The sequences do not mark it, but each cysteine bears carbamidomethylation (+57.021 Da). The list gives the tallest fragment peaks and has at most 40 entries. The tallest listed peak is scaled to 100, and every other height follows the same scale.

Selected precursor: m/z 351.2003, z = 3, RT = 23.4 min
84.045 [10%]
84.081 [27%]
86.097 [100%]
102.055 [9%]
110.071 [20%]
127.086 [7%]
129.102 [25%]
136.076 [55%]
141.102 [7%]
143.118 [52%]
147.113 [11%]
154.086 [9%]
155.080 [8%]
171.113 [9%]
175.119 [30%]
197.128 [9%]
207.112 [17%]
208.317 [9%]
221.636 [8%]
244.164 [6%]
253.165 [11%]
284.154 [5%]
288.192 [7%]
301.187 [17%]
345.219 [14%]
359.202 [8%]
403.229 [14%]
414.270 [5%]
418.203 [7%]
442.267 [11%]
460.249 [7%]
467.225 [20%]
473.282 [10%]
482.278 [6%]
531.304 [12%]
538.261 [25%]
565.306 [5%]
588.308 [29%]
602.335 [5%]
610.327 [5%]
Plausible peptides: no confident match

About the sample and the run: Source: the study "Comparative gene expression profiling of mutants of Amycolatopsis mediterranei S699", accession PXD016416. The sample originates from Amycolatopsis mediterranei S699. Cells lysed in SDS/DTT buffer with heat-freeze cycles and bead beating, acetone/TCA precipitation, trypsin digestion (in-solution or in-gel), nanoLC C18 reversed-phase with data-dependent MS/MS on an Orbitrap. The protein sample was treated with trypsin for digestion. The spectra were recorded on Q Exactive.